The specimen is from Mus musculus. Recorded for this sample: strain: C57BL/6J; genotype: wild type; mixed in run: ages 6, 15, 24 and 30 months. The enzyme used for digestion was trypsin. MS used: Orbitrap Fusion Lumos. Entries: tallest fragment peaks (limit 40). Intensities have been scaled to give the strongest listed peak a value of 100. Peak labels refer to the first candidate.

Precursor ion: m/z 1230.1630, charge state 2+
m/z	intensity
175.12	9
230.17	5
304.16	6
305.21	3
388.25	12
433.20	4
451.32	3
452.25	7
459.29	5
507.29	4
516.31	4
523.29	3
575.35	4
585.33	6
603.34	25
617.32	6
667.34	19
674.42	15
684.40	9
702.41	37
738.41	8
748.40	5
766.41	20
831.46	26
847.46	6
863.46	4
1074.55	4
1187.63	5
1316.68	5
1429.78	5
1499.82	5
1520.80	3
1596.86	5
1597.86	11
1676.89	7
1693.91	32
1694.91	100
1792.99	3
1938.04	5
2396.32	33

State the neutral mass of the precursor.
Neutral mass = 2 × (m/z − 1.00728) = 2458.311 Da.

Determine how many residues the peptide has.
It contains 20 residues.

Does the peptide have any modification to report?
Yes. Modification entry: a TMTpro tag on the N-terminus and oxidation on M1.

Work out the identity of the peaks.
| m/z | ion |
|---|---|
| 175.12 | y1 +R |
| 304.16 | y2 +E |
| 433.20 | y3 +E |
| 617.32 | y5 +AL |
| 831.46 | y7 +LT |
| 1074.55 | y9 +QD |
| 1187.63 | y10 +L |
| 1499.82 | y13 +ALQ |
| 1596.86 | y14 +P |
| 1693.91 | y15 +P |
| 847.46 | y15(2+) |
| 1792.99 | y16 +V |
| 452.25 | b1 +(+304.21)-M(+15.99) |
| 523.29 | b2 +A |
| 667.34 | b4 +GS |
| 766.41 | b5 +V |
| 863.46 | b6 +P |
| 1676.89 | y15-17 |
| 459.29 | b2-64 |
| 516.31 | b3-64 |
| 603.34 | b4-64 |
| 702.41 | b5-64 |
| 748.40 | b5-18 |
| 738.41 | a5 |
| 507.29 | int(PPALQ) |
| 305.21 | cleaved tag |

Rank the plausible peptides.
(+304.21)-M(+15.99)AGSVPPALQLQDLTALEER
P(correct): 99%

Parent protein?
Aspartate dehydrogenase domain-containing protein (Aspdh, Q9DCQ2), residues 51 to 70.

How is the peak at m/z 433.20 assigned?
Peak at m/z 433.20, assigned y3: the last 3 residues (EER), charge 1+.

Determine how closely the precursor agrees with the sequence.
Theoretical m/z = 1230.1604, thus error = +2.1 ppm.

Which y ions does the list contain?
y1, y2, y3, y5, y7, y9, y10, y13, y14, y15 and y16.